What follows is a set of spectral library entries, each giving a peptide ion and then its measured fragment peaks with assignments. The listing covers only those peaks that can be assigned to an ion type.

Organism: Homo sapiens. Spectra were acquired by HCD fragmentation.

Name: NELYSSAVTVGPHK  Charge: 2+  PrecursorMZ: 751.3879
x=136.076 y=14 immonium Y
x=216.098 y=28 a2
x=226.082 y=17 b2-H2O
x=235.119 y=8 PH internal
x=244.093 y=100 b2
x=284.172 y=5 y2
x=329.183 y=8 a3
x=339.169 y=6 b3-H2O
x=340.151 y=6 b3-NH3
x=357.177 y=93 b3
x=381.225 y=14 y3
x=420.236 y=3 y4-H2O
x=438.247 y=42 y4
x=520.242 y=6 b4
x=537.313 y=17 y5
x=573.300 y=3 y11++
x=638.364 y=32 y6
x=737.434 y=22 y7
x=742.375 y=3 precursor-H2O++
x=808.469 y=29 y8
x=895.502 y=37 y9
x=964.514 y=7 y10-H2O
x=982.534 y=100 y10
x=1127.594 y=10 y11-H2O
x=1145.597 y=79 y11
x=1258.681 y=30 y12
Reliability: secure, 99%